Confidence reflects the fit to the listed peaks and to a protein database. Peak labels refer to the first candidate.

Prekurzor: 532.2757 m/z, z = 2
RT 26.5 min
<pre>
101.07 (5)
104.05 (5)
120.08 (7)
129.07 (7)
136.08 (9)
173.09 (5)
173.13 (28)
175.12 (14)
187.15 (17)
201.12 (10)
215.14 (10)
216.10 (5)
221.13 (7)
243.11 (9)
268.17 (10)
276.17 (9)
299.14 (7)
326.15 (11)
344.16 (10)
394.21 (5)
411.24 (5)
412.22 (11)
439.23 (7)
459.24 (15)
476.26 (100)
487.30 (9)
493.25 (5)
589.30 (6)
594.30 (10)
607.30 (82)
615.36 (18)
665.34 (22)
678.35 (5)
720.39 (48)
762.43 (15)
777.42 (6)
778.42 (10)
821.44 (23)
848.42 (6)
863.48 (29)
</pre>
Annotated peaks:
y1 +R 175.12
y4 +PGF 476.26
y5 +M 607.30
y6 +L 720.39
y7 +T 821.44
b2 +AG 129.07
b3 +N 243.11
b4 +T 344.16
y4-NH3 459.24
b4-H2O 326.15
b5-H2O 439.23
a2 101.07
int. TL-CO 187.15
int. TL 215.14
int. NT 216.10
M immonium 104.05
F immonium 120.08
Interpretation: AGNTLMPGFR [99%]
Chemical formula: C46H74N14O13S; Theoretical neutral mass: 1062.5280 Da; Precursor error: +8.3 ppm; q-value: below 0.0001; Source protein: Transcriptional regulator MraZ (mraZ, A0A4P6HNF9); Residues: 62-71; Order not fixed by the main ion series: A1-G2, P7-F9
Likely co-fragmented peptide: ATLIATGGFGR, 2+, precursor 532.30. Ions: b2 173.09, y5 493.25, y6 594.30, y7 665.34, y8 778.42

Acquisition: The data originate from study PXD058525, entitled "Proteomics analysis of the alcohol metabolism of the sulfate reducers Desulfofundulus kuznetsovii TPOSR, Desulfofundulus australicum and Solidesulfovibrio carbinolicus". Recorded for this sample: material: cells; genotype: wild type; treatment: electron donor: methanol; dose: 20 mM; medium: sulfate basal medium with cobalt and vitamin B12; time: mid-exponential phase. Proteolysis was carried out with trypsin. Spectra were recorded on Orbitrap Exploris 480 using HCD fragmentation.